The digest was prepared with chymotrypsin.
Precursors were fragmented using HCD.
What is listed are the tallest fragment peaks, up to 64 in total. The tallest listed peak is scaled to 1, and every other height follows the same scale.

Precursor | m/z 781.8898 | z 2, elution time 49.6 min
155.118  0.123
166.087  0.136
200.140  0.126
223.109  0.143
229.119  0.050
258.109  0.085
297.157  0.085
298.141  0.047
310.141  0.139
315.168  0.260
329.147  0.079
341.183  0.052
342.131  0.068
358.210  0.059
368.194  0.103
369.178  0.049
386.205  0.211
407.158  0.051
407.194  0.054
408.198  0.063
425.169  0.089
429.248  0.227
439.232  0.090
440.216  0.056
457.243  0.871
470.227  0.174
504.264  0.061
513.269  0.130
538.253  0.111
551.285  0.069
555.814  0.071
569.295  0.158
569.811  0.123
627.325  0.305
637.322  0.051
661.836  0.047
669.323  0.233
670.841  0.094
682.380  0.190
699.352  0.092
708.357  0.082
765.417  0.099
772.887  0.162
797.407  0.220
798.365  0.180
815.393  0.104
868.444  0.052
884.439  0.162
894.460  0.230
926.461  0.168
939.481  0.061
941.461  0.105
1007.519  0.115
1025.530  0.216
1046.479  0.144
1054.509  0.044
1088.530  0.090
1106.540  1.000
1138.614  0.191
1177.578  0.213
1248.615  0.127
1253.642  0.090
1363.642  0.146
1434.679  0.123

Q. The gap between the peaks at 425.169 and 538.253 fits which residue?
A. Gap of 113.084 observed, consistent with residue mass 113.084 for leucine or isoleucine (L/I).

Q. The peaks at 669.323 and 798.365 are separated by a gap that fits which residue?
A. Measured gap 129.042 versus residue mass 129.043: a match to glutamate (E).

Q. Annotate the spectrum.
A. 166.087 -> y1, 200.140 -> b2, 223.109 -> y2, 229.119 -> int(LD), 258.109 -> int(ADA), 297.157 -> b3-H2O, 298.141 -> b3-NH3, 310.141 -> y3, 315.168 -> b3, 329.147 -> int(ADAA), 342.131 -> int(PDE), 358.210 -> a4, 368.194 -> b4-H2O, 369.178 -> b4-NH3, 386.205 -> b4, 407.158 -> y4-H2O, 425.169 -> y4, 429.248 -> a5, 439.232 -> b5-H2O, 440.216 -> b5-NH3, 457.243 -> b5, 470.227 -> int(PDEK), 504.264 -> b10-H2O(2+), 513.269 -> b10(2+), 538.253 -> y5, 569.295 -> int(PDEKV), 569.811 -> b11(2+), 627.325 -> b12(2+), 637.322 -> y6, 661.836 -> b13-H2O(2+), 669.323 -> b7, 670.841 -> b13(2+), 682.380 -> int(PDEKVL), 699.352 -> b14(2+), 765.417 -> y7, 772.887 -> precursor-H2O(2+), 798.365 -> b8, 894.460 -> y8, 926.461 -> b9, 1007.519 -> b10-H2O, 1025.530 -> b10, 1088.530 -> y10-H2O, 1106.540 -> y10, 1138.614 -> b11, 1177.578 -> y11, 1248.615 -> y12, 1253.642 -> b12, 1363.642 -> y13, 1434.679 -> y14

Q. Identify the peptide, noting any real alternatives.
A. KADAAPDEKVLDSGF
ID confidence: high

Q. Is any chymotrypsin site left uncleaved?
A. Missed cleavage count: 1; located after L11.